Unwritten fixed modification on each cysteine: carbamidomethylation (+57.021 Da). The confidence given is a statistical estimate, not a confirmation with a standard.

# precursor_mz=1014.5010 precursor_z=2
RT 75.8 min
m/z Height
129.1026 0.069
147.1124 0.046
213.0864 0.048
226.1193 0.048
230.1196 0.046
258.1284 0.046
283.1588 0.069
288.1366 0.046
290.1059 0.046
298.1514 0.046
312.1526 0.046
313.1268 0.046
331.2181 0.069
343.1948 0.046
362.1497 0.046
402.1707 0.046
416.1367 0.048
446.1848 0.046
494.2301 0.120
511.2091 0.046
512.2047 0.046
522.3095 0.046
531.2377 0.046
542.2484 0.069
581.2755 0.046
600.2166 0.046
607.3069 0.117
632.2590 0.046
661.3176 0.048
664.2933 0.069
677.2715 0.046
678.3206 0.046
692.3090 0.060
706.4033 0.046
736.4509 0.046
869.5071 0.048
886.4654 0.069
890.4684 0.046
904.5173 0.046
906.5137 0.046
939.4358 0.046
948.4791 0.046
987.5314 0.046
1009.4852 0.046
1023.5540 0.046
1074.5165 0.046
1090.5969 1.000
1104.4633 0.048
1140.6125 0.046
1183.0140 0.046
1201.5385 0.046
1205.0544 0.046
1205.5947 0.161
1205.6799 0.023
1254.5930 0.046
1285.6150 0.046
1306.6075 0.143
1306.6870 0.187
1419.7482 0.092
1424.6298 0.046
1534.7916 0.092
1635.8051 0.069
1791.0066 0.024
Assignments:
- 1090.5969: y10+
- 1306.6870: y12+
- 1205.5947: y11+
- 494.2301: b4+
- 1419.7482: y13+
- 1534.7916: y14+
- 331.2181: y3+
- 1635.8051: y15+
- 1104.4633: b10-H2O+
- 706.4033: y6+
- 906.5137: y8+
Candidate sequences:
* YTQTDLTDPSSLVFEGVR (0.90)
Modifications: none
Formula: C89H138N22O32
Mass error: +1.3 ppm
Backbone bonds with an ion: 9 of 17
Precursor neutral mass: 2026.987 Da

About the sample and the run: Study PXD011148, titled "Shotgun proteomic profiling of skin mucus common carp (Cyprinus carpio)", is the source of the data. Source organism: Cyprinus carpio. Experimental condition: material: skin mucus; treatment: Ichthyophthirius multifiliis exposure by cohabitation; time: 1 day post-exposure; group: exposed 1 day. Enzyme used for proteolysis: trypsin. The experiment used TripleTOF 5600 as its mass spectrometer.